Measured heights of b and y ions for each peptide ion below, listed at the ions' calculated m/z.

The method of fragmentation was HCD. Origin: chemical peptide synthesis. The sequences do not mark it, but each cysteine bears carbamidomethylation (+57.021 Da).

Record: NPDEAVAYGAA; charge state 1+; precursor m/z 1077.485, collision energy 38
(456.17 : 100) b4
(527.21 : 98) b5
(212.10 : 70) b2
(327.13 : 29) b3
(626.28 : 14) b6
(161.09 : 6) y2
(697.32 : 5) b7
(218.11 : 4) y3
(381.18 : 4) y4

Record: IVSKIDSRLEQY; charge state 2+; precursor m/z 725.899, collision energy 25
(619.82 : 100) y10++
(1023.51 : 55) y8
(1238.64 : 48) y10
(635.36 : 46) b11++
(910.43 : 45) y7
(795.40 : 27) y6
(669.36 : 24) y11++
(213.16 : 17) b2
(1141.66 : 16) b10
(541.37 : 15) b5
(576.31 : 15) y9++
(656.40 : 13) b6
(310.14 : 12) y2
(428.29 : 9) b4
(571.33 : 7) b10++
(300.19 : 7) b3
(1151.61 : 7) y9
(708.37 : 6) y5
(182.08 : 4) y1
(1012.61 : 3) b9
(899.53 : 2) b8

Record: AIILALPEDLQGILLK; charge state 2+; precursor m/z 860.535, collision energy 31
(1125.65 : 100) y10
(298.21 : 36) b3
(411.30 : 24) b4
(1309.77 : 23) y12
(482.33 : 21) b5
(185.13 : 14) b2
(1238.74 : 13) y11
(563.33 : 9) y10++
(543.39 : 6) y5
(784.53 : 5) y7
(373.28 : 5) y3
(1422.86 : 5) y13
(147.11 : 4) y1
(595.42 : 3) b6
(1028.60 : 3) y9
(899.56 : 3) y8
(260.20 : 3) y2
(671.45 : 2) y6

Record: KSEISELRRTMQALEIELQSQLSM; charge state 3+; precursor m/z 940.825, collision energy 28
(1128.60 : 100) b19++
(1236.15 : 88) b21++
(1064.58 : 69) b18++
(237.09 : 64) y2
(1008.03 : 62) b17++
(787.42 : 47) b7
(1172.12 : 35) b20++
(943.51 : 32) b16++
(943.52 : 32) b8
(1292.69 : 24) b22++
(350.17 : 21) y3
(150.06 : 21) y1
(1346.69 : 18) y23++
(886.97 : 16) b15++
(565.27 : 13) y5
(822.45 : 10) b14++
(478.23 : 8) y4
(806.41 : 8) y7
(693.32 : 6) y6
(674.34 : 4) b6
(730.39 : 4) b12++

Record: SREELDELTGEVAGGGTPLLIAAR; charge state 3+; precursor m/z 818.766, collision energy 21
(1025.61 : 100) y11
(630.29 : 63) b11++
(753.50 : 62) y7
(679.83 : 60) b12++
(715.34 : 56) b13++
(1096.65 : 48) y12
(968.59 : 37) y10
(851.40 : 26) b17++
(1259.57 : 26) b11
(743.85 : 24) b14++
(911.57 : 24) y9
(317.19 : 19) y3
(772.37 : 16) b15++
(377.25 : 16) y7++
(972.46 : 13) b8
(854.55 : 13) y8
(548.83 : 11) y12++
(1358.64 : 11) b12
(1073.51 : 10) b9
(800.88 : 9) b16++
(430.28 : 7) y4
(537.26 : 6) b9++
(730.34 : 6) b6
(598.36 : 6) y13++
(1069.55 : 6) b21++
(1429.68 : 5) b13
(1195.72 : 5) y13
(859.38 : 5) b7
(1130.53 : 5) b10
(615.31 : 4) b5
(1013.01 : 4) b20++
(427.78 : 4) y8++
(543.36 : 4) y5
(513.31 : 3) y11++
(246.16 : 3) y2
(565.77 : 3) b10++
(1701.79 : 3) b17
(175.12 : 3) y1
(741.92 : 2) y16++
(956.47 : 2) b19++
(691.39 : 2) y15++
(1106.08 : 2) y22++
(1600.74 : 2) b16
(502.23 : 1) b4
(1486.70 : 1) b14
(656.45 : 1) y6
(1381.78 : 1) y15
(486.74 : 1) b8++
(662.88 : 1) y14++
(244.14 : 1) b2
(899.93 : 1) b18++
(373.18 : 1) b3
(798.46 : 1) y17++
(1140.59 : 1) b23++

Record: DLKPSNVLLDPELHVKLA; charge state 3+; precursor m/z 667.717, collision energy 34
(453.77 : 100) y8++
(754.41 : 95) b7
(655.34 : 71) b6
(906.54 : 70) y8
(229.12 : 50) b2
(867.49 : 39) b8
(331.23 : 37) y3
(511.29 : 31) y9++
(203.14 : 30) y2
(567.36 : 28) y5
(1021.57 : 22) y9
(1134.65 : 17) y10
(430.30 : 17) y4
(680.45 : 16) y6
(1095.60 : 16) b10
(377.71 : 14) b7++
(822.97 : 12) y15++
(624.37 : 11) y11++
(284.18 : 10) y5++
(943.56 : 10) y17++
(809.49 : 9) y7
(340.73 : 9) y6++
(434.25 : 7) b8++
(1247.74 : 6) y11
(357.21 : 6) b3
(661.35 : 5) b12++
(328.17 : 5) b6++

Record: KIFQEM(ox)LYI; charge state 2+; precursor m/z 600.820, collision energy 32
(906.48 : 100) b7
(793.39 : 82) b6
(295.17 : 51) y2
(132.10 : 38) y1
(397.20 : 36) b6++
(646.36 : 33) b5
(1069.54 : 17) b8
(242.19 : 14) b2
(389.25 : 11) b3
(517.31 : 9) b4
(323.68 : 7) b5++
(408.25 : 2) y3

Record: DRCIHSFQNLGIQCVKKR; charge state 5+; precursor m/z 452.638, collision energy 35
(494.79 : 100) y8++
(522.74 : 51) b8++
(385.17 : 44) b6++
(579.76 : 43) b9++
(175.12 : 31) y1
(409.74 : 28) y6++
(341.66 : 25) b5++
(458.71 : 25) b7++
(466.28 : 22) y7++
(690.41 : 20) y5
(431.31 : 18) y3
(303.21 : 14) y2
(818.47 : 14) y6
(530.38 : 13) y4
(682.31 : 12) b5
(545.25 : 9) b4
(345.71 : 8) y5++
(769.34 : 5) b6
(916.41 : 4) b7
(432.17 : 3) b3
(551.33 : 3) y9++
(272.14 : 2) b2
(311.19 : 1) y7+++
(265.69 : 1) y4++
(608.35 : 1) y10++
(367.89 : 1) y9+++
(664.81 : 1) b11++
(348.83 : 1) b8+++
(216.16 : 1) y3++
(330.20 : 1) y8+++
(424.54 : 1) b10+++

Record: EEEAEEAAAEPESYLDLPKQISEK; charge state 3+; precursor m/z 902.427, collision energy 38
(829.48 : 100) y7
(259.09 : 80) b2
(1057.59 : 37) y9
(942.56 : 33) y8
(363.19 : 30) y3
(823.94 : 26) y14++
(459.17 : 21) b4
(388.14 : 18) b3
(1170.67 : 18) y10
(604.33 : 18) y5
(147.11 : 17) y1
(476.27 : 14) y4
(1646.86 : 13) y14
(1420.77 : 12) y12
(588.21 : 8) b5
(732.43 : 7) y6
(1333.74 : 7) y11
(710.89 : 6) y12++
(1549.81 : 6) y13
(775.41 : 5) y13++
(276.16 : 5) y2

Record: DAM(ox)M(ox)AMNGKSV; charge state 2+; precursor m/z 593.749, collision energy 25
(205.12 : 100) y2
(500.72 : 100) y9++
(552.18 : 58) b5
(504.28 : 58) y5
(535.21 : 56) b10++
(390.23 : 48) y4
(635.32 : 47) y6
(853.39 : 47) y8
(334.11 : 46) b3
(683.22 : 44) b6
(706.36 : 38) y7
(481.14 : 32) b4
(982.38 : 20) b9
(491.69 : 18) b9++
(797.26 : 17) b7
(536.24 : 16) y10++
(187.07 : 15) b2
(333.21 : 14) y3
(1000.43 : 13) y9
(118.09 : 12) y1
(1069.41 : 9) b10
(427.20 : 2) y8++

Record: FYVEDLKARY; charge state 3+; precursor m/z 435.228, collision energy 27
(497.27 : 100) y8++
(578.80 : 51) y9++
(325.70 : 25) y5++
(447.74 : 25) y7++
(409.22 : 18) y3
(894.47 : 14) y7
(537.31 : 13) y4
(311.14 : 12) b2
(765.43 : 12) y6
(383.22 : 11) y6++
(448.23 : 9) b7++
(650.40 : 6) y5
(895.46 : 6) b7
(269.16 : 3) y4++
(338.18 : 2) y2
(993.54 : 1) y8
(654.28 : 1) b5
(182.08 : 1) y1
(539.25 : 1) b4

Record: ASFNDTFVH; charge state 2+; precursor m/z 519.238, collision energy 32
(156.08 : 100) y1
(732.33 : 88) y6
(618.29 : 49) y5
(255.15 : 45) y2
(503.26 : 32) y4
(879.40 : 30) y7
(159.08 : 26) b2
(402.21 : 24) y3
(440.20 : 10) y7++
(966.43 : 8) y8
(366.67 : 2) y6++
(420.19 : 2) b4
(535.21 : 1) b5
(306.14 : 1) b3
(483.72 : 1) y8++

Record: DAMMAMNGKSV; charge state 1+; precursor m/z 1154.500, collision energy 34
(318.11 : 100) b3
(520.19 : 73) b5
(449.15 : 45) b4
(504.28 : 23) y5
(390.23 : 18) y4
(635.32 : 17) y6
(333.21 : 15) y3
(706.36 : 12) y7
(1037.42 : 11) b10
(651.23 : 11) b6
(187.07 : 11) b2
(822.29 : 6) b8
(837.40 : 5) y8
(968.44 : 3) y9
(950.39 : 2) b9
(765.27 : 2) b7
(1039.47 : 2) y10
(205.12 : 2) y2